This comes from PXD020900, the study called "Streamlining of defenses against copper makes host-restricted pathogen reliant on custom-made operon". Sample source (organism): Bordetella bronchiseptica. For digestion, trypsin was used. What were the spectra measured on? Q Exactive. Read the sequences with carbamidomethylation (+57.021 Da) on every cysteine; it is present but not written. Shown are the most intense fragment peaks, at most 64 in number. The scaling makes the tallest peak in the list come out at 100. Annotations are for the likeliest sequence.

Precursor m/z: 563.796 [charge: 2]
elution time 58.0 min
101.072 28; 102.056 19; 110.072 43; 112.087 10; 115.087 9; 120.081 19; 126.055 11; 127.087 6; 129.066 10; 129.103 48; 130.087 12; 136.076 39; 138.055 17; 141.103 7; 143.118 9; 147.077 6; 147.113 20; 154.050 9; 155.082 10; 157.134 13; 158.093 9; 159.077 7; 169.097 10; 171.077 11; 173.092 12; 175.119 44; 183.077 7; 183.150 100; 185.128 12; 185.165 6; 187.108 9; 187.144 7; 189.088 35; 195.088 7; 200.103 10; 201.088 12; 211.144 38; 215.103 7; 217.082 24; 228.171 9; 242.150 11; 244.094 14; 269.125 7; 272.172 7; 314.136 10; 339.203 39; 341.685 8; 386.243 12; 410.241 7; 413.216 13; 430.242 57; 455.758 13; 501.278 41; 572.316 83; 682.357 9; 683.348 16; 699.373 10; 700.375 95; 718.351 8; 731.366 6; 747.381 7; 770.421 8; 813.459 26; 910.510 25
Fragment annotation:
175.119 → y1 +R
430.242 → y4 +PAS
501.278 → y5 +A
572.316 → y6 +A
700.375 → y7 +Q
813.459 → y8 +L
910.510 → y9 +P
455.758 → y9²⁺
217.082 → b2 +SE
314.136 → b3 +P
158.093 → y1-NH3
413.216 → y4-NH3
683.348 → y7-NH3
341.685 → y7-H2O²⁺
189.088 → a2
141.103 → internal AP-CO
159.077 → internal AS
169.097 → internal AP
183.150 → internal PL-CO
200.103 → internal QA
211.144 → internal PL
242.150 → internal LQ
339.203 → internal PLQ
410.241 → internal PLQA
101.072 → immonium Q
102.056 → immonium E
112.087 → immonium R-NH3
Best match: SEPLQAAPASR
Confidence: 99%
Mods: none; Molecular formula: C47H79N15O17; Monoisotopic mass: 1125.5778 Da; Backbone bonds with an ion: 7 of 10; Protein: NADH-quinone oxidoreductase (nuoG, A0ABR4RKZ8); Protein positions: 695-705; Species: Bordetella bronchiseptica